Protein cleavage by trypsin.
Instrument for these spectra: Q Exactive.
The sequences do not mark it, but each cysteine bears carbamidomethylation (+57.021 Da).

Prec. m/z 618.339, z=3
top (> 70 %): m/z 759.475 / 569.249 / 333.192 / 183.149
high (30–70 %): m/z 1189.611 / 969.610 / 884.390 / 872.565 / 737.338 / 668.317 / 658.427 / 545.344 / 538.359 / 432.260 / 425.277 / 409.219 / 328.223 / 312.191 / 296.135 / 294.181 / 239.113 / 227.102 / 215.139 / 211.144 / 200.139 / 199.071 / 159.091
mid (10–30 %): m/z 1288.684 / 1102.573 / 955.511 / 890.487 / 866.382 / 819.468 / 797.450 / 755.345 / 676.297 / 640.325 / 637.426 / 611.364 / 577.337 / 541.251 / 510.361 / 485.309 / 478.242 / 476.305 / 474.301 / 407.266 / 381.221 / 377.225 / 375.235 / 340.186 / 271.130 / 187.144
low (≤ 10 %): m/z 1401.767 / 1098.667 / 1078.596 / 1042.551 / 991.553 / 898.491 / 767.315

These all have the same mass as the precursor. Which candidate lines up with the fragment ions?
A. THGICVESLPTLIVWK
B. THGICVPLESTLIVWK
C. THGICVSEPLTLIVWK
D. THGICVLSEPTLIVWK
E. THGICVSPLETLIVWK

Answer: C

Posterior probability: 0.99
Labelled peaks: y2 333.192; y3 432.260; y4 545.344; y5 658.427; y6 759.475; y7 872.565; y8 969.610; y8++ 485.309; b2 239.113; b3 296.135; b4 409.219; b5 569.249; b6 668.317; b7 755.345; b8 884.390; y8-H2O++ 476.305; b7-H2O 737.338; b8-H2O 866.382; a4 381.221; a5 541.251; a6 640.325; int PL-CO 183.149; int LT-CO 187.144; int PL 211.144; int LT 215.139; int EP 227.102; int PLT-H2O 294.181; int PLT 312.191; int LTL 328.223; int EPL 340.186; int PLTL 425.277; int PLTLI 538.359; int PLTLIV 637.426; immonium W 159.091